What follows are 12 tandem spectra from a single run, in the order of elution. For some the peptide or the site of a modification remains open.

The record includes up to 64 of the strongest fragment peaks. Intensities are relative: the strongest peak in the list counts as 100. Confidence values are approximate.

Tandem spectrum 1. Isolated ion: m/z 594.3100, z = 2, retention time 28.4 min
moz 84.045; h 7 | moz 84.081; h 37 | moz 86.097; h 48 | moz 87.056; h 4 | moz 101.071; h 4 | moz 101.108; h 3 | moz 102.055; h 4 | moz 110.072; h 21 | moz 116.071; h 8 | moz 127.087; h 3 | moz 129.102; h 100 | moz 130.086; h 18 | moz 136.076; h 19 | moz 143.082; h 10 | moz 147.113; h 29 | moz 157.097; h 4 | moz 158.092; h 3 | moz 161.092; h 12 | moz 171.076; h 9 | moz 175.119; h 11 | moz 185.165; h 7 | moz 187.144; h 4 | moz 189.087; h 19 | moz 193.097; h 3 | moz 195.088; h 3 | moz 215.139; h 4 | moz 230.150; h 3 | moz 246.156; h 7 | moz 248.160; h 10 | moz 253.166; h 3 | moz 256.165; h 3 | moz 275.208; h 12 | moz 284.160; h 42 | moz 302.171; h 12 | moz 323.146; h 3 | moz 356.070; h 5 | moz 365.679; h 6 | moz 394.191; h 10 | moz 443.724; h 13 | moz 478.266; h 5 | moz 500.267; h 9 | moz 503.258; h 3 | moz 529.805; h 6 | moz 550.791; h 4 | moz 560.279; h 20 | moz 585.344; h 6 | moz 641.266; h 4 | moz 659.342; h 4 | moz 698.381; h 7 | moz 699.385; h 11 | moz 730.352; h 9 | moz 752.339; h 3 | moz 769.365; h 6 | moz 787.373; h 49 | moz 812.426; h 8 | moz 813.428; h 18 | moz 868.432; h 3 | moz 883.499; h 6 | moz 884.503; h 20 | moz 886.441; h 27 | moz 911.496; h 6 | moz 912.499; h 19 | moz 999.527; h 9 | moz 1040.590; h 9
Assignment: STLVGHDT[Dehydrated]FTK
Confidence in the match: 70%
Other candidates: STLVGHD[Dehydrated]TFTK, probability 15%
The site of the modification is ambiguous.
Fragment ions, assuming the first: y1-H2O = 129.102; y7 = 787.373; immonium L/I = 86.097; b3-H2O = 284.160; immonium K-NH3 = 84.081; y1 = 147.113; y8 = 886.441; immonium H = 110.072; b2 = 189.087; y1-NH3 = 130.086; y8++ = 443.724; b3 = 302.171; a2 = 161.092; y7++ = 394.191; y2 = 248.160; y6 = 730.352; y9++ = 500.267; y9 = 999.527; b2-H2O = 171.076; y6++ = 365.679; y7-H2O = 769.365; y4 = 478.266; int. TL = 215.139; int. VG = 157.097; int. TL-CO = 187.144; y10++ = 550.791; y8-H2O = 868.432; y2-H2O = 230.150; int. GH = 195.088; immonium K = 101.108

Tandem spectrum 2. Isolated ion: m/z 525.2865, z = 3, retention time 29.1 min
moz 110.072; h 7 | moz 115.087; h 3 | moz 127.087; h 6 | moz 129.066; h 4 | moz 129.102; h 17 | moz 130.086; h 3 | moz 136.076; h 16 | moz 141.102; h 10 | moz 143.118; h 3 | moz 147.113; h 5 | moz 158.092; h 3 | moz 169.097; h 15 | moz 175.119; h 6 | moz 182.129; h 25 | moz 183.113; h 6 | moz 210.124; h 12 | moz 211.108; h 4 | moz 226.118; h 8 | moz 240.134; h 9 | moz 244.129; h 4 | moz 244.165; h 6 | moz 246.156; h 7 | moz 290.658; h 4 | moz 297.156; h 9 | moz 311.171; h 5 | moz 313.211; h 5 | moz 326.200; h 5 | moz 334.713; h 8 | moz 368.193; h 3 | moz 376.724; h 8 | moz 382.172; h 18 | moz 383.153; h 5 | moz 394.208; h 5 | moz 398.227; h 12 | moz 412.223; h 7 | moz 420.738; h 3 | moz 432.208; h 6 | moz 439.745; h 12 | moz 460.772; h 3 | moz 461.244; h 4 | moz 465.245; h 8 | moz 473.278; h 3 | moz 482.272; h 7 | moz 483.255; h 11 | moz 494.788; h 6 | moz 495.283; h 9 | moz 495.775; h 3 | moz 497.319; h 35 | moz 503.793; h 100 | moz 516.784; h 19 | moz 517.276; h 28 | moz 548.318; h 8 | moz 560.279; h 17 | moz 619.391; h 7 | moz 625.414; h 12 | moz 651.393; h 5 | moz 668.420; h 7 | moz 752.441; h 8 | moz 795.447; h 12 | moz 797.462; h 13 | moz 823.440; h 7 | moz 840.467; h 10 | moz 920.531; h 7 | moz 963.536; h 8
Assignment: GAPAAATAPAPTAHK[Carbamyl]AK
Confidence in the match: 35%
Fragment ions: y1-H2O = 129.102; y7 = 795.447; y7++ = 398.227; b4 = 297.156; y9 = 963.536; b3 = 226.118; y9++ = 482.272; immonium H = 110.072; y1 = 147.113; b2 = 129.066; b5 = 368.193; y1-NH3 = 130.086

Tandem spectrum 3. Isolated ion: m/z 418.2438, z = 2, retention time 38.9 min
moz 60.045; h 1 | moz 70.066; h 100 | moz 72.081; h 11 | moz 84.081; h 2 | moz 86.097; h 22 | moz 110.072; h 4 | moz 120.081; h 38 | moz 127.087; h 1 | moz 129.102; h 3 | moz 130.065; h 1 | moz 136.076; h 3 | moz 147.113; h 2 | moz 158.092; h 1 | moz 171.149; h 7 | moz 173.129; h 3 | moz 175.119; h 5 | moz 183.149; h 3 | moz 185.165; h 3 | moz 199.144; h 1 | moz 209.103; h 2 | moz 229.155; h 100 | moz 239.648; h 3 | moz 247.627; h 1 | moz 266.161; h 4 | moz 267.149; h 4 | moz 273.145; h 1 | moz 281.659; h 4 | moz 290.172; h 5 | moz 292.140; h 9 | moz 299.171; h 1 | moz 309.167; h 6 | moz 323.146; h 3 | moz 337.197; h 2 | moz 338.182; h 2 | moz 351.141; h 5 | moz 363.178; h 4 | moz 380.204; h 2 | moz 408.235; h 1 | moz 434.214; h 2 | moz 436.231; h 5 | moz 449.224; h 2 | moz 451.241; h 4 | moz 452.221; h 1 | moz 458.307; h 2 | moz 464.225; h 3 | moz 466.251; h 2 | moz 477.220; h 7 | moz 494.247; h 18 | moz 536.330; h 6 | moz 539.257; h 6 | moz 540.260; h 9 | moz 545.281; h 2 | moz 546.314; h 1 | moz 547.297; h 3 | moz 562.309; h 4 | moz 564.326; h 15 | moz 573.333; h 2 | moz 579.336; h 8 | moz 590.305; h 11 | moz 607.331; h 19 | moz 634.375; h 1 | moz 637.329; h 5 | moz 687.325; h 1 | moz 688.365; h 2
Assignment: K[Carbamyl]HANIPL
Confidence in the match: 85%
Fragment ions: immonium P = 70.066; y2 = 229.155; immonium L/I = 86.097; b5 = 607.331; b4 = 494.247; b5-NH3 = 590.305; b2-NH3 = 292.140; a5 = 579.336; b4-NH3 = 477.220; b2 = 309.167; int. HANI = 436.231; immonium H = 110.072; b3-NH3 = 363.178; int. HAN = 323.146; int. HA = 209.103; a4 = 466.251; b3 = 380.204; int. ANI = 299.171; b4++ = 247.627

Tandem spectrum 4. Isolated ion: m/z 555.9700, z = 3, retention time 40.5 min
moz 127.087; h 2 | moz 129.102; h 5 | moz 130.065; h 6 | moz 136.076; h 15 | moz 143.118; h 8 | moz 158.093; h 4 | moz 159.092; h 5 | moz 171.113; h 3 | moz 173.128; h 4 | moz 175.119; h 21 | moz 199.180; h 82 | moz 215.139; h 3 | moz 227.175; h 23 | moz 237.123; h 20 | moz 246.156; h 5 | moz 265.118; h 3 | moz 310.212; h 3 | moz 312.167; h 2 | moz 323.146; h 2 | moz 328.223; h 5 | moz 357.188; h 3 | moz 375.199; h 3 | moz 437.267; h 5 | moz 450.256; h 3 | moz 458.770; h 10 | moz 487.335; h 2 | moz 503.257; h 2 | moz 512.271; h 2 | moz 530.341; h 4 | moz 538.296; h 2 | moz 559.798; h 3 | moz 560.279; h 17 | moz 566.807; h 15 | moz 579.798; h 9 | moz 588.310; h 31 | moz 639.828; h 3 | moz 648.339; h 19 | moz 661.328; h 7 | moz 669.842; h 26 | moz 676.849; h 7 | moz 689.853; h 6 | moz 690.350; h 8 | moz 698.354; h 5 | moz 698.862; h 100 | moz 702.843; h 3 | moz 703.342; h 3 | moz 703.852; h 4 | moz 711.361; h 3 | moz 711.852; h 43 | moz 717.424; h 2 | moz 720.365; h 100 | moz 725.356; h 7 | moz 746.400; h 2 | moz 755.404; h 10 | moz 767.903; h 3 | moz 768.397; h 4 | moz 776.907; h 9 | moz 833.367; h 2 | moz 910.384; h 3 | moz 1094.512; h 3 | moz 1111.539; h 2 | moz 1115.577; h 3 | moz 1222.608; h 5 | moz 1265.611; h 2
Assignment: no peptide assigned

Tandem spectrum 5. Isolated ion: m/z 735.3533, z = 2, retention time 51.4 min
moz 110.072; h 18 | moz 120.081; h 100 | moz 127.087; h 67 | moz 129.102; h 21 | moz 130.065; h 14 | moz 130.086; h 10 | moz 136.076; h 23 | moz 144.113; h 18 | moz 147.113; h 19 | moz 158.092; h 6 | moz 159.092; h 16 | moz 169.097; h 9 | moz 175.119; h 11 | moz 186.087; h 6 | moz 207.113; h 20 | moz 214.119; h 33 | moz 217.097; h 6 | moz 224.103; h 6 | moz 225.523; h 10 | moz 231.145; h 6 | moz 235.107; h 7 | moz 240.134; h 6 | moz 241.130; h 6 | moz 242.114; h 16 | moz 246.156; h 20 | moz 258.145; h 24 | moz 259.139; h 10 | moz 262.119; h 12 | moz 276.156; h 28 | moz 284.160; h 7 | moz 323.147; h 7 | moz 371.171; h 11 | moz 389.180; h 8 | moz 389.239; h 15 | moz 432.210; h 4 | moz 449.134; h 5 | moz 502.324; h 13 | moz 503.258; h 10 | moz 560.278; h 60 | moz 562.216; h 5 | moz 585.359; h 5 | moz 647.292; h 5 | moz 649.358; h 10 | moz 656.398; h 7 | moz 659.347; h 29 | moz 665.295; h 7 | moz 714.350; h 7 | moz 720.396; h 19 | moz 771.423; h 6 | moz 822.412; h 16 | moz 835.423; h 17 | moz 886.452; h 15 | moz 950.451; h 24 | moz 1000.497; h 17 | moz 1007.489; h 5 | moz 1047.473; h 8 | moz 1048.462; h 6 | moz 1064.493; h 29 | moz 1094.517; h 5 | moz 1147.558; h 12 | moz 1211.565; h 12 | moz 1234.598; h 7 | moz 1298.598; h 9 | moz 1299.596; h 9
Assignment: K[Carbamyl]SFNDDAM[Oxidation]LIEK
Confidence in the match: 80%
Other candidates: [Carbamyl]-KSFNDDAM[Oxidation]LIEK, probability 10%
The site of the modification is ambiguous.
Fragment ions, assuming the first: immonium F = 120.081; y9 = 1064.493; y2 = 276.156; y2-H2O = 258.145; y8 = 950.451; y1-H2O = 129.102; int. SF-CO = 207.113; y6 = 720.396; y1 = 147.113; a1 = 144.113; y9-CH4SO = 1000.497; y7 = 835.423; b2-NH3 = 242.114; y3 = 389.239; y8-CH4SO = 886.452; y4 = 502.324; int. FN = 262.119; y10 = 1211.565; y10-CH4SO = 1147.558; b2 = 259.139; y1-NH3 = 130.086; y5 = 649.358; y11 M+1 = 1299.596; y11 = 1298.598; b3-NH3 = 389.180; y9-NH3 = 1047.473; y6-CH4SO = 656.398; int. SF = 235.107; y11-CH4SO = 1234.598; b2-H2O = 241.130; y7-CH4SO = 771.423; a2 = 231.145; int. SF-H2O = 217.097; y5-CH4SO = 585.359; int. DDAM[Oxidation] = 449.134

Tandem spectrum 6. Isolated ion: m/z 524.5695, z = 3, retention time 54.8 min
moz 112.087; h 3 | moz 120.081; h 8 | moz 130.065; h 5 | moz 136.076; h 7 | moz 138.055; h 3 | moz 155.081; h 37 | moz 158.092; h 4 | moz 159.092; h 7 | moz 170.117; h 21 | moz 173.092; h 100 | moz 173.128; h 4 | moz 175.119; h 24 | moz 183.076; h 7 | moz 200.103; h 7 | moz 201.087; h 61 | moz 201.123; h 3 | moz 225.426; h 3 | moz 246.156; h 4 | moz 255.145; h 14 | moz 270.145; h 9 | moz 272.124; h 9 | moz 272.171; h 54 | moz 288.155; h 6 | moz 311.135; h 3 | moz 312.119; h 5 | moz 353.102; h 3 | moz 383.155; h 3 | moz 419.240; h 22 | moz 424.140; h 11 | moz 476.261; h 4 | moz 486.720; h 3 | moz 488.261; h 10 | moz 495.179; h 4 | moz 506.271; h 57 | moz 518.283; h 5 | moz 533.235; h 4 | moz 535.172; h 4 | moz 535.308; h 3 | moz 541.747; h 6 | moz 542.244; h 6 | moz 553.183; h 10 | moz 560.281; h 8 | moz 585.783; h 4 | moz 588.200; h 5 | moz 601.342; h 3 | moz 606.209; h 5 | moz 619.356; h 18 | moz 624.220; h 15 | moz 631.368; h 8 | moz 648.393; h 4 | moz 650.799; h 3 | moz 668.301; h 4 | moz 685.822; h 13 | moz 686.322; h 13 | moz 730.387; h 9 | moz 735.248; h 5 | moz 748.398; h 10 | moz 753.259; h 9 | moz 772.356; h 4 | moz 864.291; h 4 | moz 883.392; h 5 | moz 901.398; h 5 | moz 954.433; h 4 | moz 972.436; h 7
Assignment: AEAEAQAEELSFPR with an aluminium ion in place of three protons (+23.958 Da); the site is not settled
Confidence in the match: 90%
Fragment ions: a2 = 173.092; b2 = 201.087; y4 = 506.271; y2 = 272.171; y1 = 175.119; y3 = 419.240; y5 = 619.356; y2-NH3 = 255.145; int. AQAE[Cation:Al] = 424.140; y4-H2O = 488.261; y6 = 748.398; y6-H2O = 730.387; b3 = 272.124; immonium F = 120.081; int. AQ = 200.103; y8 = 972.436; b2-H2O = 183.076; y9-H2O++ M+1 = 542.244; y9-H2O++ = 541.747; y7-H2O = 883.392; y7 = 901.398; y1-NH3 = 158.092; y8-H2O = 954.433; int. LS-CO = 173.128; int. QAE[Cation:Al] = 353.102; y8++ = 486.720; immonium R-NH3 = 112.087; int. LS = 201.123; b4-H2O = 383.155; y5-H2O = 601.342

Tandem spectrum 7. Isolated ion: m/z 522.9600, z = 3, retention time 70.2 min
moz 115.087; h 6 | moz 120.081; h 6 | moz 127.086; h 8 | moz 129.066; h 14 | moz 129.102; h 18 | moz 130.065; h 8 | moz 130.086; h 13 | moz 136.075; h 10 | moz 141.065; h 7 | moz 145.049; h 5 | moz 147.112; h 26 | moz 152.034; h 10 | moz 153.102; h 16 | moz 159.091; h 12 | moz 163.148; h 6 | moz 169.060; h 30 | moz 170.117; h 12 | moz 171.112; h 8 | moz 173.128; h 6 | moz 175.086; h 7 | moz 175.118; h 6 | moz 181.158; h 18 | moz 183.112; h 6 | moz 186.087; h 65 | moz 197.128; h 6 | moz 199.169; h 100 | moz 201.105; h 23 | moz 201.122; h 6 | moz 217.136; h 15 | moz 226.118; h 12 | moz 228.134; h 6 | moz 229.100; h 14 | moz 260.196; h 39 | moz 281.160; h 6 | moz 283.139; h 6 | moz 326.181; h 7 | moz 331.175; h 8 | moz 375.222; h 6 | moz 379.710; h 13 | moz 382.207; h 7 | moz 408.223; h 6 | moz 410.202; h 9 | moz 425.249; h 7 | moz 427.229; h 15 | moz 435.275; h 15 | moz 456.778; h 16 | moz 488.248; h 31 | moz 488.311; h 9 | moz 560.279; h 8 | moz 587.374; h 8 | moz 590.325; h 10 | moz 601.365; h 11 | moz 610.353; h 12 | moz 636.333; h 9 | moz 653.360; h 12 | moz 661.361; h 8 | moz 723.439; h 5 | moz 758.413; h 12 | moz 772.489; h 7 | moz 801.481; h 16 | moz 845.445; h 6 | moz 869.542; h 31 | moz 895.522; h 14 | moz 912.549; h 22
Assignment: GQIGAPMPGK[Carbamyl]VIDIK
Confidence in the match: 85%
Fragment ions: b2 = 186.087; y2 = 260.196; b2-NH3 = 169.060; y1 = 147.112; y8 = 912.549; y1-H2O = 129.102; y8++ = 456.778; b5 = 427.229; y8-NH3 = 895.522; y1-NH3 = 130.086; int. PGK[Carbamyl]VID = 653.360; int. GAP = 226.118; y4 = 488.311; b5-NH3 = 410.202; y5 = 587.374; int. PGK[Carbamyl] = 326.181; int. PGK[Carbamyl]V = 425.249; y3 = 375.222; b3-H2O = 281.160

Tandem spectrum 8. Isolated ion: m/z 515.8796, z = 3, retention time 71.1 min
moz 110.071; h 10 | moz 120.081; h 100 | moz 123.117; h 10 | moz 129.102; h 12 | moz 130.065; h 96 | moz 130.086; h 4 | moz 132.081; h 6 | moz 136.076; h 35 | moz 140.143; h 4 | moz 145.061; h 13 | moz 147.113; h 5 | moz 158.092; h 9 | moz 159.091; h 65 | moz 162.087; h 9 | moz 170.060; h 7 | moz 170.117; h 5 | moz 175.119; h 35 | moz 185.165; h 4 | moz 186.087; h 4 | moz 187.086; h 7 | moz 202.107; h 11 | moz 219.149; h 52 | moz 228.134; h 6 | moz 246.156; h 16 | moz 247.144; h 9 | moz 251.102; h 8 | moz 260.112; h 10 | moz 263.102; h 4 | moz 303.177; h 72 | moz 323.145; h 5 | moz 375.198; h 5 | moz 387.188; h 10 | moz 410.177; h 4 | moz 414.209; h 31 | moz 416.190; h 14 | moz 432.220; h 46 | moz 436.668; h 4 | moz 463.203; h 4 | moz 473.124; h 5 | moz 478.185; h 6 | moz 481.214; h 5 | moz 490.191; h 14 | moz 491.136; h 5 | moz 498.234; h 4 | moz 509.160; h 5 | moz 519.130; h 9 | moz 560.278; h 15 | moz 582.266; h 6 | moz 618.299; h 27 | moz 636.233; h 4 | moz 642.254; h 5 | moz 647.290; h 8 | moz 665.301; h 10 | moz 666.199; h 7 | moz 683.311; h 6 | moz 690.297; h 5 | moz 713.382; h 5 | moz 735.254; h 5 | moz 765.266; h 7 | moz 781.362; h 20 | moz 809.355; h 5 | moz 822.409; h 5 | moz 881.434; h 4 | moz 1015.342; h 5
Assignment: unknown

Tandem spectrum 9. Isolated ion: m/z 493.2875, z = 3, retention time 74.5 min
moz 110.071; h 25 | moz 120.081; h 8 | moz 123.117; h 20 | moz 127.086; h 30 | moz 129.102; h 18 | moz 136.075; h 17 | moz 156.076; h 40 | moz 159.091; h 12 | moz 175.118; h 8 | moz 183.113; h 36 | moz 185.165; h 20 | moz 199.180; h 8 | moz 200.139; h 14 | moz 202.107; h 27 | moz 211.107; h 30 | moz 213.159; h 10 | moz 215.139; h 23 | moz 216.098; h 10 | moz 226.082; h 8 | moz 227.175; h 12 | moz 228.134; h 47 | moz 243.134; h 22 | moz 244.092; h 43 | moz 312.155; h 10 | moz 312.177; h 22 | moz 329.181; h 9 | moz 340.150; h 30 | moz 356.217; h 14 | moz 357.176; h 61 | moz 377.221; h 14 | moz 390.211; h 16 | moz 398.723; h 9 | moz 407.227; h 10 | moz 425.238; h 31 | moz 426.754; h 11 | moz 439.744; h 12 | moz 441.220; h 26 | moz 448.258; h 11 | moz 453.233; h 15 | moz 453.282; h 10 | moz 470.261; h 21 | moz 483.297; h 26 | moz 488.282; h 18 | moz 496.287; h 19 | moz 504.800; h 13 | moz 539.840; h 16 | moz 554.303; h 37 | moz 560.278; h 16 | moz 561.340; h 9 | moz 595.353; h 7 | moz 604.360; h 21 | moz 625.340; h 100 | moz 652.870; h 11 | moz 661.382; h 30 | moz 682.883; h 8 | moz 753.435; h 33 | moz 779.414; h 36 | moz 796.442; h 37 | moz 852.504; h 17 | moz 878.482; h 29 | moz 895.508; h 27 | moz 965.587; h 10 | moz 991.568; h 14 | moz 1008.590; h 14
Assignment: LNELLVK[Carbamyl]ALERH
Confidence in the match: 90%
Fragment ions: y5 = 625.340; b3 = 357.176; b2 = 228.134; int. NE = 244.092; y1 = 156.076; y4 = 554.303; y6 = 796.442; y6-NH3 = 779.414; b2-NH3 = 211.107; b3-NH3 = 340.150; y7-NH3 = 878.482; y7 = 895.508; y3 = 441.220; immonium H = 110.071; int. EL-CO = 215.139; int. EL = 243.134; y2 = 312.177; b4 = 470.261; int. LV-CO = 185.165; y8-NH3++ = 496.287; y6-NH3++ = 390.211; b4-NH3 = 453.233; y8-NH3 = 991.568; y8 = 1008.590; int. ELL = 356.217; a2 = 200.139; y8++ = 504.800; y7-NH3++ = 439.744; int. LL = 227.175; y7++ = 448.258; int. LV = 213.159; int. NE-CO = 216.098; y6++ = 398.723; a3 = 329.181; y9++ = 561.340; int. NE-H2O = 226.082; int. LL-CO = 199.180; y11++ = 682.883

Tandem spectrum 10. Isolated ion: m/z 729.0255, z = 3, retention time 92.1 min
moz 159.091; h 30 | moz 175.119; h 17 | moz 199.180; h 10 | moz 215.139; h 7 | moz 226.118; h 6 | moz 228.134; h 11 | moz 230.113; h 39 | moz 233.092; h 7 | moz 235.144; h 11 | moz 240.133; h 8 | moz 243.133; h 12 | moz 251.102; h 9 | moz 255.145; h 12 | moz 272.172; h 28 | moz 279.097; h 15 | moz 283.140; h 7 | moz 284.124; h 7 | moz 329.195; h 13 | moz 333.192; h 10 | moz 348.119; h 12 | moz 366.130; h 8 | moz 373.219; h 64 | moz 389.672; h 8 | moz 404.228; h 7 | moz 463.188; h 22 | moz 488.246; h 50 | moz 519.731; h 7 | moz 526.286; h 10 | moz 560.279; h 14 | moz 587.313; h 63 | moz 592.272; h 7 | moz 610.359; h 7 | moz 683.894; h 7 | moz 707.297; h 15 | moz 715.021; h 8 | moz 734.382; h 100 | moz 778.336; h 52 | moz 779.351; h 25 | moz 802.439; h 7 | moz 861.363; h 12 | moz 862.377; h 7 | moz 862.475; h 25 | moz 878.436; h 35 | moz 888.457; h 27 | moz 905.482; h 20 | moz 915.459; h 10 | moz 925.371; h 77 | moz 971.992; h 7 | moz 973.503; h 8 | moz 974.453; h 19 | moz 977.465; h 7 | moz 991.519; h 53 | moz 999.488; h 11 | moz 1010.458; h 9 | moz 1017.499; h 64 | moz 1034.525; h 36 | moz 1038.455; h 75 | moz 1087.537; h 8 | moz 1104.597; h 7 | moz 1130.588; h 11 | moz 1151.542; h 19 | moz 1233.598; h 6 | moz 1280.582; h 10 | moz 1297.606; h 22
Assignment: KSFNDDAM[Oxidation]LIEK[Carbamyl]FVDTPR
Confidence in the match: 90%
Fragment ions: y6 = 734.382; b8 = 925.371; b9 = 1038.455; y3 = 373.219; y8-NH3 = 1017.499; y5 = 587.313; b7 = 778.336; y4 = 488.246; y8 = 1034.525; y2 = 272.172; y7-NH3 = 888.457; b8++ = 463.188; y7 = 905.482; b9-CH4SO = 974.453; b10 = 1151.542; y1 = 175.119; b6 = 707.297; int. IE = 243.133; y2-NH3 = 255.145; y9-NH3 = 1130.588; b11 = 1280.582; a9 = 1010.458; b7++ = 389.672; b10-CH4SO = 1087.537; b9++ = 519.731; b5 = 592.272; int. IE-CO = 215.139

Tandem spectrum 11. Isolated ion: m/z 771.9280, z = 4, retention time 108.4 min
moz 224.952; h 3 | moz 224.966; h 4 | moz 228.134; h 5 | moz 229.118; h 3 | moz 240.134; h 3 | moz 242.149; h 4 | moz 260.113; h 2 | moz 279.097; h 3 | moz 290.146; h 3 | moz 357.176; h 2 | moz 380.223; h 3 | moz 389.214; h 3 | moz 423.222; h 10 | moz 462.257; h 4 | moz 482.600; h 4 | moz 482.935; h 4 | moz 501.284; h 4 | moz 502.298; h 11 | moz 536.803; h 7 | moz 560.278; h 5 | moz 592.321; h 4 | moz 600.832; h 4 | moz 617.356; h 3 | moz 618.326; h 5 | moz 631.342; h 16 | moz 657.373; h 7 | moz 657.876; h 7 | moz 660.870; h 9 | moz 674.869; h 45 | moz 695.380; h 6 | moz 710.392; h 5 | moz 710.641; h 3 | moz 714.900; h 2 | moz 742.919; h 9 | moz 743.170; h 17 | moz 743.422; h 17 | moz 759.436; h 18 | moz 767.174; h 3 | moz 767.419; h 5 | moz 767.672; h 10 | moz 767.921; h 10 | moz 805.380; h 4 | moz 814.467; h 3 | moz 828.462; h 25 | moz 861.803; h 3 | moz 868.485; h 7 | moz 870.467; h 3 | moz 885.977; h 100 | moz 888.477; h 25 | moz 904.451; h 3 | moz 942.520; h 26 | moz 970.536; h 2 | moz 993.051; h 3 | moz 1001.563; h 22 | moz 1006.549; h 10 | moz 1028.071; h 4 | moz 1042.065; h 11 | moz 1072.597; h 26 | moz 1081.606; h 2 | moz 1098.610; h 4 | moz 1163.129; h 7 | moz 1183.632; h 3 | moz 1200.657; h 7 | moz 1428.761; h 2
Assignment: DLPRVEGRPGASLPPLDLQALEKELVDR picked at isotope +1
Confidence in the match: 99%
Fragment ions: b17++ = 885.977; b13++ = 674.869; b18++ = 942.520; y9 = 1072.597; y7 = 888.477; b16++ = 828.462; y8 = 1001.563; y6 = 759.436; y27++++ M+2 = 743.422; y27++++ M+1 = 743.170; y5 = 631.342; b20++ = 1042.065; y4 = 502.298; parent-H2O++++ M+3 = 767.921; b19++ = 1006.549; int. PPLD = 423.222; parent-H2O++++ M+2 = 767.672; y27++++ = 742.919; y9++ = 536.803; y11++ M+1 = 657.876; y15++ = 868.485; b22++ = 1163.129; y11++ = 657.373; y10 = 1200.657; parent-H2O++++ M+1 = 767.419; b12++ = 618.326; b14+++ M+1 = 482.935; int. LQ = 242.149; b21++ = 1098.610; y8++ = 501.284; y10++ = 600.832; y10-NH3++ = 592.321; b14+++ = 482.600; b8++ = 462.257; y3 = 389.214; y2 = 290.146; y6++ = 380.223; y10-NH3 = 1183.632; parent-H2O++++ = 767.174; b2 = 229.118; y7-H2O = 870.467; b27+++ = 970.536; y12 = 1428.761; int. DLQ = 357.176

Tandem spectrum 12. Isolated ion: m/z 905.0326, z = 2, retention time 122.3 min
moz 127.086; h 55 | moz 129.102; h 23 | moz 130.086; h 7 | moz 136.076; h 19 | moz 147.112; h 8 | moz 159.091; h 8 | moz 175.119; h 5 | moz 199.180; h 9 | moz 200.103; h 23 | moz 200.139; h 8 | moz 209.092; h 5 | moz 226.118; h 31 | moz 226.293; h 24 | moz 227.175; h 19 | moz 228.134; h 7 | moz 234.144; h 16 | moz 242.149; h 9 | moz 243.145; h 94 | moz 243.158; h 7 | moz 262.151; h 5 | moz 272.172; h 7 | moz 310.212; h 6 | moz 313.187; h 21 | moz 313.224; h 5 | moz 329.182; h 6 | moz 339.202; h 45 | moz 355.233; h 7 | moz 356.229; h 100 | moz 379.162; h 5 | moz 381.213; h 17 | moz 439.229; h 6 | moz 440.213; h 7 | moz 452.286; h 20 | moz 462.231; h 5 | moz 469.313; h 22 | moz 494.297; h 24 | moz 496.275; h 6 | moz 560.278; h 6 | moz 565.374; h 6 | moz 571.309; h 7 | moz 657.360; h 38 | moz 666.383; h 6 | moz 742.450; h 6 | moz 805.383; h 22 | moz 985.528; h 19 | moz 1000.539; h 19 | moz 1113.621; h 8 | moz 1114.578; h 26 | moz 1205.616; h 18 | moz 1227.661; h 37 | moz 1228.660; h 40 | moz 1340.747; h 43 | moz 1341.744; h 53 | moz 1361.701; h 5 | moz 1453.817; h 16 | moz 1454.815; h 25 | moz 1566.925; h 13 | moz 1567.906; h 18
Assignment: AK[Carbamyl]LIILENTIYLFSK
Confidence in the match: 90%
Fragment ions: b3 = 356.229; b2 = 243.145; y11 M+1 = 1341.744; b3-NH3 = 339.202; y11 = 1340.747; y10 M+1 = 1228.660; y5 = 657.360; y10 = 1227.661; b2-NH3 = 226.118; y9 = 1114.578; y12 M+1 = 1454.815; y4 = 494.297; y1-H2O = 129.102; b4 = 469.313; b4-NH3 = 452.286; immonium Y = 136.076; y8 = 985.528; int. LI = 227.175; y3 = 381.213; y12 = 1453.817; y2 = 234.144; y13 = 1566.925; int. LI-CO = 199.180; y1 = 147.112; y1-NH3 = 130.086; b5-NH3 = 565.374; int. NTI = 329.182

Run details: The biological material was derived from Homo sapiens. Sample details: strain: SH-SY5Y; material: cells; genotype: stably expressing Tau minigene; treatment: GAPDH mRNA probe pull-down (control); extract: RNA antisense purification after UV crosslinking. The digest was prepared with trypsin. Acquired on Q Exactive HF with HCD.